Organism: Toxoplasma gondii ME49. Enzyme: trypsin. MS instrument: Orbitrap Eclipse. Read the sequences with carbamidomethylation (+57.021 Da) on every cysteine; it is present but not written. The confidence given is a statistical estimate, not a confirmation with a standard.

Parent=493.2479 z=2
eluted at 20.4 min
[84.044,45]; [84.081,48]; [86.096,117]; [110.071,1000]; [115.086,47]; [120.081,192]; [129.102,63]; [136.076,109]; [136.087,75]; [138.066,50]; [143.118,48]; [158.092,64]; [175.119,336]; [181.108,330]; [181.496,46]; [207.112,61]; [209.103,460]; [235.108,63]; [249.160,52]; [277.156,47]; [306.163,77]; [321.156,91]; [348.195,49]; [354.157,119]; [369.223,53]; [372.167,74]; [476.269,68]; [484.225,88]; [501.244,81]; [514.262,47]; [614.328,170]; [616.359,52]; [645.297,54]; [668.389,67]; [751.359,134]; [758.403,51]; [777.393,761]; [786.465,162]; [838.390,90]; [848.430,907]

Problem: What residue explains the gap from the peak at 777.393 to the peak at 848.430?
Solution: The observed gap, 71.037, agrees with the residue mass of alanine (A), 71.037.

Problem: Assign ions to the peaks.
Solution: y1 = 175.119; y3 = 501.244; y4 = 614.328; y5 = 777.393; y6 = 848.430; b2 = 209.103; b3 = 372.167; y1-NH3 = 158.092; y2-NH3 = 321.156; b3-H2O = 354.157; a2 = 181.108; internal AY-CO = 207.112; internal AY = 235.108; internal YI-CO = 249.160; internal YI = 277.156; imm. L/I = 86.096; imm. H = 110.071; imm. Y = 136.076

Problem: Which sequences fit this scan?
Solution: HAYIYYR, 99%

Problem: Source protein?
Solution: Endonuclease/exonuclease/phosphatase family protein (TGME49_249030, A0A125YSS0), residues 280 to 286.

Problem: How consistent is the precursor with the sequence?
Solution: The mass error is -0.5 ppm, as the calculated m/z is 493.2482.

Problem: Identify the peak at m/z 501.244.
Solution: The signal at m/z 501.244 corresponds to y3, namely the last 3 residues (YYR), charge 1+.